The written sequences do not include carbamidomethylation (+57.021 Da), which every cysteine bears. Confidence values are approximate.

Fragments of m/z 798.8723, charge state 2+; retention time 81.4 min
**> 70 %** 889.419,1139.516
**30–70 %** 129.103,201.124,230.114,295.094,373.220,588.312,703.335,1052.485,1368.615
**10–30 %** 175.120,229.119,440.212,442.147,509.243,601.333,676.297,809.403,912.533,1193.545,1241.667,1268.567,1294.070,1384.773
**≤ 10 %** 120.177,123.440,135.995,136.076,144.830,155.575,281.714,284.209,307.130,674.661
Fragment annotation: y1+ 175.12, y3+ 373.22, y5+ 588.31, y6+ 703.34, y7+ 889.42, y8+ 1052.49, y9+ 1139.52, y11+ 1368.62, b2+ 229.12, y11-NH3++ 676.30, b4-H2O+ 440.21, a2+ 201.12, internal-TQ 230.11, Y immonium 136.08
Candidate peptides: {"Q[+0.9840]VTQSYWDTNPTR": "highly likely, 90%", "QVTQ[+0.9840]SYWDTNPTR": "less likely, 10%"}
These differ only in where the modification sits.
Modified residues: deamidation on Q1
Molecular formula: C69H101N19O25
Monoisotopic mass: 1595.7216 Da
Mass error: +5.3 ppm
Intensity explained: 70%
Cleavages seen: 8 of 12
Taxon: Homo sapiens
Precursor neutral mass: 1595.730 Da

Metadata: The sample comes from Homo sapiens. The peptides result from digestion with trypsin. The data were collected using HCD fragmentation.